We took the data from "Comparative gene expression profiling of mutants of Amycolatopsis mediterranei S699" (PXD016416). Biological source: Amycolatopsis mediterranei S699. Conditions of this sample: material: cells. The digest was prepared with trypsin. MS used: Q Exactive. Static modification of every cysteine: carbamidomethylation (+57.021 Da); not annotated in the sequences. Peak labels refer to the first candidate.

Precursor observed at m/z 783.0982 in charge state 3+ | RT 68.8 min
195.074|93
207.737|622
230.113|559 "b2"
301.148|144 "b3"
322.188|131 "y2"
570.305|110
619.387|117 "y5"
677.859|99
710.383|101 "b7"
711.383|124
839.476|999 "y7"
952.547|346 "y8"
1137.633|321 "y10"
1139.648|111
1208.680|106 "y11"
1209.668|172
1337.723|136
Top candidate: TQAPVNVTVTGAAGQIGYALLFR (probable, 90%)
Mods: none
Mass error: +1.4 ppm
Bonds covered: 9 of 22
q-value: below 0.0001
From protein: Malate dehydrogenase (mdh, A0A9R0NYX6)
Measured neutral mass: 2346.273 Da